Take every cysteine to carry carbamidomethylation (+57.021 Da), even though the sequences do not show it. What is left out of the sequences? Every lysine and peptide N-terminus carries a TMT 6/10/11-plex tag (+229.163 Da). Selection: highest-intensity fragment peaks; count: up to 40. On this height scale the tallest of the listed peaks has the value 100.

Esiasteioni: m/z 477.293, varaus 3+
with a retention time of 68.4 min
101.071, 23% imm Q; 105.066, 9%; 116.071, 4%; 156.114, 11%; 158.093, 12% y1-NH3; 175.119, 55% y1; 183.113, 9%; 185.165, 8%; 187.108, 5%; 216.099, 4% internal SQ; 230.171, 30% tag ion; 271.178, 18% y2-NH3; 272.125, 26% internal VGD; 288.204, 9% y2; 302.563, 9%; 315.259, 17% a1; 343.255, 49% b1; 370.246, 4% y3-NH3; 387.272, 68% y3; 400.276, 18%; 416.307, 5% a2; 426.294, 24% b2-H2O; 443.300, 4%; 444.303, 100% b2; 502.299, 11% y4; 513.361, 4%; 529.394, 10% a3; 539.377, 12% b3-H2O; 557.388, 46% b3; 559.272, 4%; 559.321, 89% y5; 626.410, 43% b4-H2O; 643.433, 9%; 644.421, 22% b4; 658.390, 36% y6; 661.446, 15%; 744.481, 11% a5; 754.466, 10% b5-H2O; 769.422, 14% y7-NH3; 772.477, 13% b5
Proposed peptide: ITLSQVGDVLR - near certain, 99%
Chemical formula: C60[13C]4H113N16[15N]O19
Theoretical neutral mass: 1428.8503 Da
Bond coverage: 10 of 10
Source protein: Myosin light chain 1/3, skeletal muscle isoform (Myl1, P05977)
Residues: 64-74
Organism: Mus musculus
Order not fixed by the main ion series: none

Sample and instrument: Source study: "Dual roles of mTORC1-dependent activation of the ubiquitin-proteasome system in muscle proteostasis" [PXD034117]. The biological source of the sample is Mus musculus. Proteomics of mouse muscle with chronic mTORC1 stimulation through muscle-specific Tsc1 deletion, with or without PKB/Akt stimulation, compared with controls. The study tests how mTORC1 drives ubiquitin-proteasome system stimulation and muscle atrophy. Conditions of this sample: material: skeletal muscle. enzyme=trypsin. Mass spectrometer: Q Exactive HF.